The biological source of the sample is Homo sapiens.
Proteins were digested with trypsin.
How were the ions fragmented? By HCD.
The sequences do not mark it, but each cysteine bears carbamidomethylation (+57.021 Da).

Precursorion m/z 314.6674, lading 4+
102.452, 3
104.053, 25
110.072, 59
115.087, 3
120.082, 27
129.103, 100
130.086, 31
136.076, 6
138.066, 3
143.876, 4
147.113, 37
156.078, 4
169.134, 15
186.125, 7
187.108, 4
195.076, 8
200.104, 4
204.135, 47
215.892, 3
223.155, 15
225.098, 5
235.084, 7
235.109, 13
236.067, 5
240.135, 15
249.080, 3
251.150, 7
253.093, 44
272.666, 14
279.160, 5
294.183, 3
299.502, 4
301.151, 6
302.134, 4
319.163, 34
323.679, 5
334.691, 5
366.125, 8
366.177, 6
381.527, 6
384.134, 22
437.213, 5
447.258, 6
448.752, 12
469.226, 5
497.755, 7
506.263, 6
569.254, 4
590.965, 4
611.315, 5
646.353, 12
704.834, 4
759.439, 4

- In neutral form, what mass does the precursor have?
  1254.640 Da [(m/z − 1.00728) × 4].

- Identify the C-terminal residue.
  K, lysine.

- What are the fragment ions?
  [(147.113, "y1"), (204.135, "y2"), (319.163, "y3"), (447.258, "y4"), (646.353, "y6"), (323.679, "y6^2+"), (759.439, "y7"), (448.752, "y8^2+"), (299.502, "y8^3+"), (506.263, "y9^2+"), (381.527, "y10^3+"), (129.103, "y1-H2O"), (130.086, "y1-NH3"), (186.125, "y2-H2O"), (187.108, "y2-NH3"), (301.151, "y3-H2O"), (302.134, "y3-NH3"), (497.755, "y9-NH3^2+"), (200.104, "int. AQ"), (223.155, "int. HI-CO"), (225.098, "int. DH-CO"), (251.150, "int. HI"), (253.093, "int. DH"), (366.177, "int. DHI"), (384.134, "int. MDH"), (437.213, "int. DHIA"), (104.053, "immonium M"), (110.072, "immonium H")]

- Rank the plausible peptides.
  IMDHIAQKN[Deamidated]GK - 0.99

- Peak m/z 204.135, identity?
  Ion: y2. m/z: 204.135. Corresponds to the last 2 residues (GK), charge 1+.

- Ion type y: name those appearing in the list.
  y1, y2, y3, y4, y6, y7, y8, y9 and y10.

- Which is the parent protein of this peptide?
  Solute carrier family 22 member 1 (SLC22A1, O15245), residues 301 to 311.